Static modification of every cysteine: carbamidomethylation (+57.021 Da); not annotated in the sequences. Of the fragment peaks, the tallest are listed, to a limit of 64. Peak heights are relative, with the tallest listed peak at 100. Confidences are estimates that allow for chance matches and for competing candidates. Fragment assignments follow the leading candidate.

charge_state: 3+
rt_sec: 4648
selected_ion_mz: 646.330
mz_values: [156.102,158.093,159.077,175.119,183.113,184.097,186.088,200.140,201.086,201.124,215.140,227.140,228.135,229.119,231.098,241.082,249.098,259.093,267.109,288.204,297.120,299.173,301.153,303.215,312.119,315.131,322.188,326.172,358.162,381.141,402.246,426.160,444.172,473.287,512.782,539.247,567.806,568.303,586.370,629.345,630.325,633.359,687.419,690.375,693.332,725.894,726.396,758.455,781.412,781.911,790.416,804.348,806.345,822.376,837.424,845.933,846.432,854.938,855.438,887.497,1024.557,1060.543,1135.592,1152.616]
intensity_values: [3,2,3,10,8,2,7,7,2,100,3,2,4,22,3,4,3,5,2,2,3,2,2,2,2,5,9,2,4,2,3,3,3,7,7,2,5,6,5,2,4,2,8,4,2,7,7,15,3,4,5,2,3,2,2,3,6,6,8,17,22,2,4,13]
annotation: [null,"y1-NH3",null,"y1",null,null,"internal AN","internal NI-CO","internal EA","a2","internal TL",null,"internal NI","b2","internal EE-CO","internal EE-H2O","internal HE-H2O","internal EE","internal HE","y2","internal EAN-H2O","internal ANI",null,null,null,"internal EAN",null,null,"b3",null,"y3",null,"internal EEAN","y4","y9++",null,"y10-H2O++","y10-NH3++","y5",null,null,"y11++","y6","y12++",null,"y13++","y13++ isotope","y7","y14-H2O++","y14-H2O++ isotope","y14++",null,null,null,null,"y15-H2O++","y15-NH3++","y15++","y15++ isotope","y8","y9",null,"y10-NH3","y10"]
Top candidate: DLEEANIQHEATLANLR
Probability correct: 99%
Mods: none
Calculated monoisotopic mass: 1935.9650 Da
Explained intensity: 86%
Cleavages seen: 15 of 16
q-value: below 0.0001
Neutral mass: 1935.968 Da
Order taken from the database: D1-L2

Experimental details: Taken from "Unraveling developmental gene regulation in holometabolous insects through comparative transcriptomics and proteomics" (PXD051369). The material is from Bombyx mori. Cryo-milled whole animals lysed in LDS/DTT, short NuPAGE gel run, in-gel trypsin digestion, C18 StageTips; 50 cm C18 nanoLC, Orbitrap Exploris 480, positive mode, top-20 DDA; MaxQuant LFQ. Sample details: material: whole animal; time: pupa, day 3 post-pupation; stage: pupa. The digestion used trypsin. Fragmentation by HCD; spectra measured on Orbitrap Exploris 480.